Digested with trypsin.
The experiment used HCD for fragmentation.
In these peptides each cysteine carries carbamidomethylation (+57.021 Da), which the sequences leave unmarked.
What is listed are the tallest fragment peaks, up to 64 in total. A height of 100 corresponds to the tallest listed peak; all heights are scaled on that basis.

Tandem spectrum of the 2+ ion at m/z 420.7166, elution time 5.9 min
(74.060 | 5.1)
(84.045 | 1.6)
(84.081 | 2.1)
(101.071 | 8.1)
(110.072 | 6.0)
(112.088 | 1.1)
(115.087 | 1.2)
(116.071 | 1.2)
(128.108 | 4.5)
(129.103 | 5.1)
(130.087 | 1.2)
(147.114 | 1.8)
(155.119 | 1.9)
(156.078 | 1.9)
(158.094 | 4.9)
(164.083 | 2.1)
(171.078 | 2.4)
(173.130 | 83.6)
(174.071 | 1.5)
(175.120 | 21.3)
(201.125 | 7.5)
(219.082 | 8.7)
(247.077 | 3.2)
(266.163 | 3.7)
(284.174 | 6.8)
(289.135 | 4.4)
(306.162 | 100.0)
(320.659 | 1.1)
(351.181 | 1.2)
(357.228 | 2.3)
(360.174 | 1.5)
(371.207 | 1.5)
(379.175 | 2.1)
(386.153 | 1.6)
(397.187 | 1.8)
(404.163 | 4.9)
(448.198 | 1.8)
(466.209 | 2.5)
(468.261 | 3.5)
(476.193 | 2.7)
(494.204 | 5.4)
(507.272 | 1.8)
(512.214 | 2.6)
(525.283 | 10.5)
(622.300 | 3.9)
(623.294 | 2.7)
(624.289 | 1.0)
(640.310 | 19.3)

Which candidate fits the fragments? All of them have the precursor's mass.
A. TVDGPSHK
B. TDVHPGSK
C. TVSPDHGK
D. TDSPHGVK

A, peptide TVDGPSHK. How many b and y ions does each candidate match? 8 for A, 2 for B, 4 for C and 1 for D.

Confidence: 0.99
Fragment assignments: 74.060 is a1, 84.081 is Imm-K-NH3, 110.072 is Imm-H, 129.103 is y1-H2O, 130.087 is y1-NH3, 147.114 is y1, 173.130 is a2, 201.125 is b2, 266.163 is y2-H2O, 284.174 is y2, 320.659 is y6++, 371.207 is y3, 379.175 is GPSH internal, 468.261 is y4, 507.272 is y5-H2O, 525.283 is y5, 622.300 is y6-H2O, 640.310 is y6